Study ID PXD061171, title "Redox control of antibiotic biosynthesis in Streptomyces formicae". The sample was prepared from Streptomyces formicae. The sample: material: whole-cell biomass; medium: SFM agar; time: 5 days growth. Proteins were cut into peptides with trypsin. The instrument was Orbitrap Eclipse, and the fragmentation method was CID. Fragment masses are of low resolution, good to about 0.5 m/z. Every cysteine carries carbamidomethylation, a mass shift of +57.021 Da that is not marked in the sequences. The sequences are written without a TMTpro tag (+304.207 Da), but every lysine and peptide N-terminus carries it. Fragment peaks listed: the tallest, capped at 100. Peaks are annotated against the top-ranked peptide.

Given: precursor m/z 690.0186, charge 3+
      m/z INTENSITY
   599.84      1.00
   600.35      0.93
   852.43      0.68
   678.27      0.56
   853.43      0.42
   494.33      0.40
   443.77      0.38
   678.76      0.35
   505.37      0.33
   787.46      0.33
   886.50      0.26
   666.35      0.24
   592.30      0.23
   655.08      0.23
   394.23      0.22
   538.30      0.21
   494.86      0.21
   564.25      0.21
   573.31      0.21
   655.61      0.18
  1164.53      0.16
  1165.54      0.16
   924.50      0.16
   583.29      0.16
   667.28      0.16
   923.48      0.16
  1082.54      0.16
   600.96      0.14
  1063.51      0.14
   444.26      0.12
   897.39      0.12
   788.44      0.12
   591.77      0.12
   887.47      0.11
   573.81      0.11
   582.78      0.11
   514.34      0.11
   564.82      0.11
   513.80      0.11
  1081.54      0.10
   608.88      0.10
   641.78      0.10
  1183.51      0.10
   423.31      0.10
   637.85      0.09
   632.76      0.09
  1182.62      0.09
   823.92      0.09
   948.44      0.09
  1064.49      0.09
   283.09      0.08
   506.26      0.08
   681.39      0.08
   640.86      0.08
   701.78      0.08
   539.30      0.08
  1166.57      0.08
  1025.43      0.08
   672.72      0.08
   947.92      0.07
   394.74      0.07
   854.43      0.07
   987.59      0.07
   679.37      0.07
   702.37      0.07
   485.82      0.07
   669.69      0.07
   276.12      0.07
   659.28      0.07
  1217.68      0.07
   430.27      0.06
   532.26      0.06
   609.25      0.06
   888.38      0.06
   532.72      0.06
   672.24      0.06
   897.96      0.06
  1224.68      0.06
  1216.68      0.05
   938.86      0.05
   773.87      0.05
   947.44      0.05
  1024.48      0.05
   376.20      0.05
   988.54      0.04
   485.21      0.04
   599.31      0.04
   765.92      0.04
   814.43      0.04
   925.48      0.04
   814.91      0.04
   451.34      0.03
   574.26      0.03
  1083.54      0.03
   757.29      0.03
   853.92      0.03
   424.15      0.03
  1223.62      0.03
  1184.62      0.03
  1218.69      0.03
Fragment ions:
| m/z | ion |
|---|---|
| 276.12 | y2 |
| 376.20 | b1 |
| 423.31 | y3 |
| 424.15 | y3 iso1 |
| 443.77 | b6^2 |
| 494.33 | b7^2 |
| 505.37 | b2 |
| 506.26 | b2 iso1 |
| 513.80 | b8-H2O^2 |
| 538.30 | y4 |
| 539.30 | y4 iso1 |
| 573.31 | b9^2 |
| 591.77 | y10^2 |
| 599.84 | b10-H2O^2 |
| 608.88 | b10^2 |
| 666.35 | y5 |
| 765.92 | b12^2 |
| 787.46 | b5 |
| 788.44 | b5 iso1 |
| 852.43 | y6 |
| 853.43 | y6 iso1 |
| 886.50 | b6 |
| 887.47 | b6 iso1 |
| 923.48 | y7 |
| 987.59 | b7 |
| 988.54 | b7 iso1 |
| 1024.48 | y8 |
| 1063.51 | y9-H2O |
| 1064.49 | y9-H2O iso1 |
| 1081.54 | y9 |
| 1164.53 | y10-H2O |
| 1165.54 | y10-NH3 |
| 1166.57 | y10-NH3 iso1 |
| 1182.62 | y10 |
| 1216.68 | b10 |
Proposed peptide: AEPGQVTGTAWQDFTR (confidence 99%)
PTMs: only the fixed ones | Calculated monoisotopic mass: 2067.0346 Da | Order not shown by the fragments: P3-Q5, T15-R16